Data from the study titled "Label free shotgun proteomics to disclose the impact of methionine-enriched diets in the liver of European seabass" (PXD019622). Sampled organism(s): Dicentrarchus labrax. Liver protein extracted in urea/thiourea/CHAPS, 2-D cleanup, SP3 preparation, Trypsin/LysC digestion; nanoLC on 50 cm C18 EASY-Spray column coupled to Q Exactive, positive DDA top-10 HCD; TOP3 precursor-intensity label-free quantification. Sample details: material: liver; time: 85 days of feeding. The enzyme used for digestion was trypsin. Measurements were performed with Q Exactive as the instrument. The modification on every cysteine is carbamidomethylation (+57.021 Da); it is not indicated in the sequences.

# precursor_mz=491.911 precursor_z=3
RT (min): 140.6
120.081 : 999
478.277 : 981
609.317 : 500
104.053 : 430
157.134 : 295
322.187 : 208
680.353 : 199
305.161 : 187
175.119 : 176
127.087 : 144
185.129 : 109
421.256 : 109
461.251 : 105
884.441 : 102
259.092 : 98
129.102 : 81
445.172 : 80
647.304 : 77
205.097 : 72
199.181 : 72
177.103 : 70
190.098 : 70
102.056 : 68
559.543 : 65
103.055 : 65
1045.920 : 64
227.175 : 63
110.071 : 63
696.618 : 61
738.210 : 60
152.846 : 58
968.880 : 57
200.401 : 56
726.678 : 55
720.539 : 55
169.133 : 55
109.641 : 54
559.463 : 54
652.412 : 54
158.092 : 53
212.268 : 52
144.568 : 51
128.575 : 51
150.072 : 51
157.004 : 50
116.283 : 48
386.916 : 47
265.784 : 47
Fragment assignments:
102.056: Imm-E
104.053: Imm-M
120.081: Imm-F
157.134: a2
158.092: y1-NH3
175.119: y1
177.103: int(FG-CO)
185.129: b2
205.097: int(FG)
259.092: int(EE)
305.161: y5++
322.187: y2
421.256: y3
461.251: y4-NH3
478.277: y4
609.317: y5
647.304: b6
680.353: y6
884.441: y8
Interpretation: ALEEFGFAMGVFR - almost certain, 99%
Modified residues: none; Formula: C69H100N16O18S; Explained intensity: 73%; Backbone bonds with an ion: 9 of 12; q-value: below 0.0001